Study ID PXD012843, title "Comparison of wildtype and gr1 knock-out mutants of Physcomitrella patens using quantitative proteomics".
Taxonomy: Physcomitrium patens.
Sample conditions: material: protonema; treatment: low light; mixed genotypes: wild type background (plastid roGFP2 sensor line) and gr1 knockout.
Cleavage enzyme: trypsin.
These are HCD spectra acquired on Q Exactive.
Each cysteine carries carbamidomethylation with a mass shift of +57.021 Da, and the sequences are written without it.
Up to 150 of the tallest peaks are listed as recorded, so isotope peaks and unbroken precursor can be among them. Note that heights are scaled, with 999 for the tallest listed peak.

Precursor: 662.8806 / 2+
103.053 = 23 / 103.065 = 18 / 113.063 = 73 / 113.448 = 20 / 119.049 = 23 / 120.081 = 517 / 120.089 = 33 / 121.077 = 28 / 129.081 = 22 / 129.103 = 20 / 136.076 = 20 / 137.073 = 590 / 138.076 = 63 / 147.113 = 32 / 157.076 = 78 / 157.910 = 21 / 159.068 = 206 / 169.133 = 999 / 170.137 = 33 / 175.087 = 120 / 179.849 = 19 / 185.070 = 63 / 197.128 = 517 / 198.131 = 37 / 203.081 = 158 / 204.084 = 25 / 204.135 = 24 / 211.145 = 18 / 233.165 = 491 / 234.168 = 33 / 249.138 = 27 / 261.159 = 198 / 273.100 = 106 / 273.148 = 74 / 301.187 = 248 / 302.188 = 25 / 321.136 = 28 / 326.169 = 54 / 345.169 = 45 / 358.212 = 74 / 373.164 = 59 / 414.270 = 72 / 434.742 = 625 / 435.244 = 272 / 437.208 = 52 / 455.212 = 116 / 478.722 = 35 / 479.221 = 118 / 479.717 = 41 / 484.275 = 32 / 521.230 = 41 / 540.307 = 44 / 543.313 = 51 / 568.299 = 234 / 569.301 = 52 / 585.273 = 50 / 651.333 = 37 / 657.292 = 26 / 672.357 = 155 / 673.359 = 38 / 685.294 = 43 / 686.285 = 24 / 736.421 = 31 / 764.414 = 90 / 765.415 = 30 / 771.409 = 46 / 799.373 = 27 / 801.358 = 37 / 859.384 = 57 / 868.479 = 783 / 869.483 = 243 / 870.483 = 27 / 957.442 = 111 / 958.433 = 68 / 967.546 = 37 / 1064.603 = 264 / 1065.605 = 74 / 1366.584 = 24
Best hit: FLPVPVEELPGK
Conf.: 0.99
Chemical formula: C64H101N13O17 | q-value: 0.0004 | Protein: Rhodanese domain-containing protein (LOC112291749, A0A2K1JG14) | Position in protein: 281-292 | Order taken from the database: F1-L2, P5-V6
Labelled peaks:
- 169.133: PV-CO internal
- 868.479: y8
- 434.742: y8^2
- 120.081: Imm-F
- 197.128: PV internal
- 233.165: a2
- 435.244: y8^2 iso1
- 1064.603: y10
- 301.187: y3
- 869.483: y8 iso1
- 568.299: PVEEL internal
- 261.159: b2
- 672.357: y6
- 455.212: PVEE internal
- 1065.605: y10 iso1
- 358.212: b3
- 414.270: y4
- 326.169: PVE internal
- 569.301: PVEEL internal iso1
- 543.313: y5
- 673.359: y6 iso1
- 651.333: PVPVEE internal
- 198.131: PV internal iso1
- 967.546: y9
- 170.137: PV-CO internal iso1
- 234.168: a2 iso1
- 484.275: y9^2
- 147.113: y1
- 870.483: y8 iso2
- 302.188: y3 iso1
- 204.135: y2
- 129.103: y1-H2O
- 211.145: LP internal